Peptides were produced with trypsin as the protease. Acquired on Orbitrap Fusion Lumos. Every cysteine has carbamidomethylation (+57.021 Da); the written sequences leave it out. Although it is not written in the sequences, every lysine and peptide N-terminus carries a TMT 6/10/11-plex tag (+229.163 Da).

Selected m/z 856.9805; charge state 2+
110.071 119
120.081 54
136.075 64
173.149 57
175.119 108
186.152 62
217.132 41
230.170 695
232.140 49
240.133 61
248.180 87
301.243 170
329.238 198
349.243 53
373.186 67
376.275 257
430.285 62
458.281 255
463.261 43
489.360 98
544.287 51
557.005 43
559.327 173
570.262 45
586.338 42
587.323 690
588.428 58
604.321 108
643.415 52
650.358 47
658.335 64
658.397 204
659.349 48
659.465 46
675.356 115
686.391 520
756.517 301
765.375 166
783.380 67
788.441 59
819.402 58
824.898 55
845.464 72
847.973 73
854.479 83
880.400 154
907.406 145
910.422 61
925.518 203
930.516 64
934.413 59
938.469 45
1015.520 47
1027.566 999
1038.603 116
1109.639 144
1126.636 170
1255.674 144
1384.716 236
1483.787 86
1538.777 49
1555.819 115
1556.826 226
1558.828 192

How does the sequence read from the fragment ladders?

The neutral mass of the precursor (m/z 856.9805, 2+) is 1711.946 Da.

y-ion series, C-terminus onward, starting at 19.018 (water plus a proton):
y1 175.119: +156.101 = R
y2 232.140: +57.021 = G
y? 604.321: +372.181 = unidentified residues
y? 675.356: +71.035 = A
y? 788.441: +113.085 = L/I
y? 930.516: +142.075 = perhaps A + A
y? 1027.566: +97.050 = P
y? 1126.636: +99.070 = V
y? 1255.674: +129.038 = E
y? 1384.716: +129.042 = E
From the last y ion up to MH+: 328.24 = V with the terminal +229.16

b series, read from the N-terminus, starting from a proton (1.007):
b1 329.238: +328.231 = V with the terminal +229.16
b2 458.281: +129.043 = E
b3 587.323: +129.042 = E
b4 686.391: +99.068 = V
b6 854.479: +168.088 = a gap that may be A + P (this step gives no order)
b7 925.518: +71.039 = A
b8 1038.603: +113.085 = L/I
b9 1109.639: +71.036 = A

The complement of y 930.516 lies 71.03 from b 854.479: A

Partial sequence: VEEVPAALA[372.181]GR. Each L may be isoleucine.

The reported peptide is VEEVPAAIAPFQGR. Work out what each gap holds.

Gap 372.181 -> PFQ (372.180)
Whole peptide: calculated 1711.946 Da, measured 1711.946.

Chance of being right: 99%
Marked peaks: 120.081 = imm. F, 175.119 = y1, 230.170 = whole tag, 232.140 = y2, 240.133 = internal PAA, 301.243 = a1, 329.238 = b1, 373.186 = internal PFQ, 430.285 = a2, 458.281 = b2, 559.327 = a3, 587.323 = b3, 604.321 = y5, 658.335 = y6-NH3, 658.397 = a4, 659.349 = y6-NH3 isotope, 675.356 = y6, 686.391 = b4, 788.441 = y7, 847.973 = prec-H2O++, 854.479 = b6, 925.518 = b7, 930.516 = y9, 1027.566 = y10, 1038.603 = b8, 1109.639 = b9, 1126.636 = y11, 1255.674 = y12, 1384.716 = y13